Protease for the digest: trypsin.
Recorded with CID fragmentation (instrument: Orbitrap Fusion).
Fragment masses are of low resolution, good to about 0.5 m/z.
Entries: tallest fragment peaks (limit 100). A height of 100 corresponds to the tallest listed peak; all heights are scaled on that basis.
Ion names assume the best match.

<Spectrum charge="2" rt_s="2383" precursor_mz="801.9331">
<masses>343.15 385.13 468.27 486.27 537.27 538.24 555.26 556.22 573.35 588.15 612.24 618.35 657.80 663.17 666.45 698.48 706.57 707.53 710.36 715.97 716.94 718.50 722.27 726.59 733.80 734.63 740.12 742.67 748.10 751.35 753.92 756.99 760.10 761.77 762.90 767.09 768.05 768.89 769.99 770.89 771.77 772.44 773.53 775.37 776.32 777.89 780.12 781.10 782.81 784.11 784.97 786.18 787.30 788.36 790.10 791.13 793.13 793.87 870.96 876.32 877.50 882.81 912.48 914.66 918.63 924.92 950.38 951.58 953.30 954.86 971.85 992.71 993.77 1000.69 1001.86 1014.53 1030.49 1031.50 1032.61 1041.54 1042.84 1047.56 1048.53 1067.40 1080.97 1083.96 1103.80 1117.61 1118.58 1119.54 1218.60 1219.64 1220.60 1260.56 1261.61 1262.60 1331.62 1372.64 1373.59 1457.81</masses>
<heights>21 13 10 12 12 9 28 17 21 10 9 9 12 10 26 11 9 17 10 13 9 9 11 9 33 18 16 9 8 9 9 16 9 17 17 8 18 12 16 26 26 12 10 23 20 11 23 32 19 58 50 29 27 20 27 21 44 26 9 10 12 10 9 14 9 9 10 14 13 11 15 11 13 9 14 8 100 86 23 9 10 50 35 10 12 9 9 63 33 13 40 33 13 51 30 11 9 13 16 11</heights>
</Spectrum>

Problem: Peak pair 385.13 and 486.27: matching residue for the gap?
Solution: Observed difference: 101.14. Matching residue: threonine (T). Residue mass: 101.05.

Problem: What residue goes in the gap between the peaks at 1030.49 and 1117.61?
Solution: A gap of 87.12 fits serine (S), residue mass 87.03.

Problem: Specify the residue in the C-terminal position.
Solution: Lysine, i.e. K.

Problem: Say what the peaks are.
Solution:
ion	m/z
y3 +PVK	343.15
y6 +SGM	618.35
y10	1030.49
y11 +S	1117.61
y12 +T	1218.60
y13 +L	1331.62
y13²⁺	666.45
y14²⁺ +V	715.97
y15²⁺ +A	751.35
b4	385.13
b5 +T	486.27
b6 +S	573.35
b13	1260.56
b5-H2O	468.27
b6-H2O	555.26
precursor-H2O²⁺	793.13
y11+i	1118.58
y12+i	1219.64
b13+i	1261.61

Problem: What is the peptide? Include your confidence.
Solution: TAVLTSPFPASGMPVK
Match confidence: firm, 99%

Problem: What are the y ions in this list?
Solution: y3, y6, y10, y11, y12, y13, y14 and y15.

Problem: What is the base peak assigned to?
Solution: The signal at m/z 1030.49 is annotated y10: the last 10 residues (PFPASGMPVK), charge 1+.

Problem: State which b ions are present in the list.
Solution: b4, b5, b6 and b13.